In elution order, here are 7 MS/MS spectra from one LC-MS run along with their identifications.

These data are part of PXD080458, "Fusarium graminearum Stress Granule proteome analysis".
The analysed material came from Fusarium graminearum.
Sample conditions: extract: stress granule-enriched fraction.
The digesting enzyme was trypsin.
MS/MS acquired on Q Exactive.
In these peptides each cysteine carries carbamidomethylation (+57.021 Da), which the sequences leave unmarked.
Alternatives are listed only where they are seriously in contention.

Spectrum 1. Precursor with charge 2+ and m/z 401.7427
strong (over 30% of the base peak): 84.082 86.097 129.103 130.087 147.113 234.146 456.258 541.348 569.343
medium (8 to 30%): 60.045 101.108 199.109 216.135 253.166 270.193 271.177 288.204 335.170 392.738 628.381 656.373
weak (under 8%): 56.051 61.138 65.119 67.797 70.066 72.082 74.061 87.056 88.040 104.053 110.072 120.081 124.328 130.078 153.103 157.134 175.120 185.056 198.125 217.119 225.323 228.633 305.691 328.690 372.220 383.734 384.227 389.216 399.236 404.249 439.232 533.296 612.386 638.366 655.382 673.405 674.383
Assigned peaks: 147.113 is y1, 234.146 is y2, 404.249 is y4, 533.296 is y5, 270.193 is b2, 399.236 is b3, 456.258 is b4, 228.633 is b4²⁺, 569.343 is b5, 656.373 is b6, 328.690 is b6²⁺, 129.103 is y1-H2O, 130.087 is y1-NH3, 216.135 is y2-H2O, 217.119 is y2-NH3, 253.166 is b2-NH3, 439.232 is b4-NH3, 638.366 is b6-H2O, 541.348 is a5, 628.381 is a6, 392.738 is prec-H2O²⁺, 60.045 is S immonium, 84.082 is K-NH3 immonium, 86.097 is L/I immonium, 101.108 is K immonium
First choice: LREGISK
Match confidence: firm, 99%
Alternatives: n/a
Theoretical neutral mass: 801.4709 Da
Error: -0.0 ppm
Cleavages seen: 5 of 6
Taxon: Gibberella zeae
Measured neutral mass: 801.471 Da
Order not fixed by the main ion series: L1-R2

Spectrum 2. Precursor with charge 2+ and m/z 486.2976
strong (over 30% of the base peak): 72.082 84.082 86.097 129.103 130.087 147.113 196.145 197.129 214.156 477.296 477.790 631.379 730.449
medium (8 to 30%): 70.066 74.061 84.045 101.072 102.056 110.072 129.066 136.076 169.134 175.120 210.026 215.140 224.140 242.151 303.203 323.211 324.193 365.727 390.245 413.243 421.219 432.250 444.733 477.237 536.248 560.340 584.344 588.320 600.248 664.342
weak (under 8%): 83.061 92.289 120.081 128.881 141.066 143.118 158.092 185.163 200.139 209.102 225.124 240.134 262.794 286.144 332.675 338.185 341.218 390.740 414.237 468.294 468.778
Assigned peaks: 147.113 is y1, 303.203 is y3, 432.250 is y4, 560.340 is y5, 631.379 is y6, 730.449 is y7, 365.727 is y7²⁺, 242.151 is b2, 341.218 is b3, 413.243 is b8²⁺, 129.103 is y1-H2O, 130.087 is y1-NH3, 414.237 is y4-H2O, 224.140 is b2-H2O, 225.124 is b2-NH3, 323.211 is b3-H2O, 324.193 is b3-NH3, 101.072 is a1, 214.156 is a2, 477.296 is prec-H2O²⁺, 477.790 is prec-NH3²⁺, 200.139 is internal AK, 72.082 is V immonium, 84.045 is E-H2O immonium, 84.082 is K-NH3 immonium, 86.097 is L/I immonium, 102.056 is E immonium
First choice: QIVAKEGVK
Match confidence: firm, 99%
Alternatives: n/a
Theoretical neutral mass: 970.5811 Da
Error: -0.5 ppm
Cleavages seen: 6 of 8
Taxon: Gibberella zeae
Measured neutral mass: 970.581 Da
Order not fixed by the main ion series: Q1-I2, G7-V8

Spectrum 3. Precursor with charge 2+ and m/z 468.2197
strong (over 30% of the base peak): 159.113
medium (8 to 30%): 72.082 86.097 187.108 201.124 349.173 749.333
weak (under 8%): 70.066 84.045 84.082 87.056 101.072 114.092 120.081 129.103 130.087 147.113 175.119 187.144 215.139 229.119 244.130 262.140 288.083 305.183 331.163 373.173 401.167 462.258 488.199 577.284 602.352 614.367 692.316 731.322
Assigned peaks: 147.113 is y1, 262.140 is y2, 349.173 is y3, 462.258 is y4, 577.284 is y5, 692.316 is y6, 749.333 is y7, 187.108 is b2, 244.130 is b3, 129.103 is y1-H2O, 130.087 is y1-NH3, 331.163 is y3-H2O, 731.322 is y7-H2O, 159.113 is a2, 201.124 is internal LS, 229.119 is internal DL, 288.083 is internal GDD, 401.167 is internal GDDL, 72.082 is V immonium, 84.082 is K-NH3 immonium, 86.097 is L/I immonium
First choice: SVGDDLSDK
Match confidence: firm, 99%
Alternatives: n/a
Theoretical neutral mass: 934.4244 Da
Error: +0.5 ppm
Cleavages seen: 7 of 8
Taxon: Gibberella zeae
Measured neutral mass: 934.425 Da
Order not fixed by the main ion series: S1-V2

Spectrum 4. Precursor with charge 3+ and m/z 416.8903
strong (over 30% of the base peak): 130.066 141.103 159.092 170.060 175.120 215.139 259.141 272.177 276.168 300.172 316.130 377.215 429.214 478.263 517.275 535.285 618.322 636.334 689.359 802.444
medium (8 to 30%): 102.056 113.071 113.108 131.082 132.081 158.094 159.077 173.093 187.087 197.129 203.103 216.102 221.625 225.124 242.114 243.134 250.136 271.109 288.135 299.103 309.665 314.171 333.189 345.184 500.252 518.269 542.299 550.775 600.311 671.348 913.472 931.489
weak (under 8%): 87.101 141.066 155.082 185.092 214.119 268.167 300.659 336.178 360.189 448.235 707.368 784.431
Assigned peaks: 175.120 is y1, 276.168 is y2, 377.215 is y3, 478.263 is y4, 535.285 is y5, 636.334 is y6, 707.368 is y7, 300.172 is b2, 429.214 is b3, 542.299 is b4, 158.094 is y1-NH3, 259.141 is y2-NH3, 360.189 is y3-NH3, 517.275 is y5-H2O, 618.322 is y6-H2O, 309.665 is y6-H2O²⁺, 689.359 is y7-H2O, 345.184 is y7-H2O²⁺, 802.444 is y8-H2O, 931.489 is y9-H2O, 272.177 is a2, 131.082 is internal TG-CO, 141.066 is internal TG-H2O, 155.082 is internal AT-H2O, 159.077 is internal TG, 173.093 is internal AT, 185.092 is internal TT-H2O, 203.103 is internal TT, 215.139 is internal EL-CO, 225.124 is internal EL-H2O, 243.134 is internal EL, 288.135 is internal WE-CO, 314.171 is internal ELA, 316.130 is internal WE, 500.252 is internal WELA, 102.056 is E immonium, 159.092 is W immonium
First choice: LWELATGTTTR
Match confidence: firm, 99%
Alternatives: n/a
Theoretical neutral mass: 1247.6510 Da
Error: -1.5 ppm
Cleavages seen: 9 of 10
Taxon: Gibberella zeae
Measured neutral mass: 1247.649 Da
Order not fixed by the main ion series: L1-W2

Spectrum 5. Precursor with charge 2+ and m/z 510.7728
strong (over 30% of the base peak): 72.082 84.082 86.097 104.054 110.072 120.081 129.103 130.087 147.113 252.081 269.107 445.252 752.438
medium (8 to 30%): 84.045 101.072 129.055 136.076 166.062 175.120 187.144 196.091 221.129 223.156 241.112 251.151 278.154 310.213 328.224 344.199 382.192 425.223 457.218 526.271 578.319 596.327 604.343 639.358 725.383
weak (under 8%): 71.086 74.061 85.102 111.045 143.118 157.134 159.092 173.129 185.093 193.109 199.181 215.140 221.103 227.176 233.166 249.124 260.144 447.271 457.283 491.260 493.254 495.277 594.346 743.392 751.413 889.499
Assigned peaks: 147.113 is y1, 278.154 is y2, 425.223 is y3, 526.271 is y4, 639.358 is y5, 752.438 is y6, 889.499 is y7, 445.252 is y7²⁺, 269.107 is b2, 382.192 is b3, 495.277 is b4, 596.327 is b5, 743.392 is b6, 129.103 is y1-H2O, 130.087 is y1-NH3, 260.144 is y2-H2O, 578.319 is b5-H2O, 725.383 is b6-H2O, 241.112 is a2, 187.144 is internal LT-CO, 199.181 is internal LL-CO, 215.140 is internal LT, 221.129 is internal TF-CO, 223.156 is internal HL-CO, 227.176 is internal LL, 249.124 is internal TF, 251.151 is internal HL, 310.213 is internal LLT-H2O, 328.224 is internal LLT, 74.061 is T immonium, 84.082 is K-NH3 immonium, 86.097 is L/I immonium, 104.054 is M immonium, 110.072 is H immonium, 120.081 is F immonium
First choice: MHLLTFMK
Match confidence: firm, 99%
Alternatives: n/a
Theoretical neutral mass: 1019.5296 Da
Error: +1.4 ppm
Cleavages seen: 7 of 7
Taxon: Gibberella zeae
Measured neutral mass: 1019.531 Da
Order not fixed by the main ion series: none

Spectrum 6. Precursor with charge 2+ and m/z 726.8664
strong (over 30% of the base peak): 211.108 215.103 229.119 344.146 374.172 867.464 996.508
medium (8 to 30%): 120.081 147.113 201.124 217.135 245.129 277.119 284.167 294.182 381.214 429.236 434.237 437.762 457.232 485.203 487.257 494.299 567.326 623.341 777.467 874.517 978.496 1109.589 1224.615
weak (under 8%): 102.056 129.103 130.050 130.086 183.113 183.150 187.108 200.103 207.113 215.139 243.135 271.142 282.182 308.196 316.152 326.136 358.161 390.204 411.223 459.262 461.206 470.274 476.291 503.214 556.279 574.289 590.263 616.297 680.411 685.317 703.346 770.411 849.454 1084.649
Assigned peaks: 147.113 is y1, 294.182 is y2, 381.214 is y3, 494.299 is y4, 623.341 is y5, 770.411 is y6, 867.464 is y7, 434.237 is y7²⁺, 996.508 is y8, 1109.589 is y9, 1224.615 is y10, 130.050 is b1, 229.119 is b2, 344.146 is b3, 457.232 is b4, 129.103 is y1-H2O, 130.086 is y1-NH3, 476.291 is y4-H2O, 849.454 is y7-H2O, 978.496 is y8-H2O, 211.108 is b2-H2O, 326.136 is b3-H2O, 102.056 is a1, 201.124 is a2, 316.152 is a3, 429.236 is a4, 187.108 is internal VD-CO, 215.103 is internal VD, 215.139 is internal IE-CO, 217.135 is internal PF-CO, 243.135 is internal IE, 245.129 is internal PF, 277.119 is internal FE, 358.161 is internal DIE, 374.172 is internal EPF, 390.204 is internal FEL, 487.257 is internal IEPF, 503.214 is internal EPFE, 574.289 is internal PFELS, 120.081 is F immonium
First choice: (ac)-SVDIEPFELSFK
Match confidence: firm, 99%
Alternatives: n/a
Theoretical neutral mass: 1451.7184 Da
Error: -0.1 ppm
Cleavages seen: 11 of 11
Measured neutral mass: 1451.718 Da
Order not fixed by the main ion series: none
Looks chimeric with: AQALALQGLIDPLPPLPPPTR, 3+, precursor 726.76. Ions: 200.103 is b2, 271.142 is b3, 470.274 is y4, 567.326 is y5, 680.411 is y6, 777.467 is y7, 874.517 is y8, 1084.649 is y10

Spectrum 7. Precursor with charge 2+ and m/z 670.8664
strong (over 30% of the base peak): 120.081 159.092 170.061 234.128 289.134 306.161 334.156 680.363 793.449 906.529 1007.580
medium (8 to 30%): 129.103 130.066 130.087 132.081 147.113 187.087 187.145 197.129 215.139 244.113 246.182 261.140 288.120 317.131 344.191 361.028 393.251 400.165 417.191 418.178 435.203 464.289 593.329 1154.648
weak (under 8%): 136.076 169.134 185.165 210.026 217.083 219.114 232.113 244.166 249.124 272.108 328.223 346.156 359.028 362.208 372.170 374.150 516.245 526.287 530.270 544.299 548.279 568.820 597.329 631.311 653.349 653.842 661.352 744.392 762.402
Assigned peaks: 147.113 is y1, 246.182 is y2, 393.251 is y3, 464.289 is y4, 593.329 is y5, 680.363 is y6, 793.449 is y7, 906.529 is y8, 1007.580 is y9, 1154.648 is y10, 334.156 is b2, 435.203 is b3, 129.103 is y1-H2O, 130.087 is y1-NH3, 568.820 is y10-H2O²⁺, 417.191 is b3-H2O, 530.270 is b4-H2O, 306.161 is a2, 187.145 is internal TL-CO, 197.129 is internal TL-H2O, 215.139 is internal TL, 217.083 is internal SE, 219.114 is internal AF, 249.124 is internal FT, 288.120 is internal SEA, 328.223 is internal TLL, 362.208 is internal FTL, 120.081 is F immonium, 159.092 is W immonium
First choice: WFTLLSEAFVK
Match confidence: firm, 99%
Alternatives: n/a
Theoretical neutral mass: 1339.7176 Da
Error: +0.5 ppm
Cleavages seen: 10 of 10
Taxon: Gibberella zeae
Measured neutral mass: 1339.718 Da
Order not fixed by the main ion series: none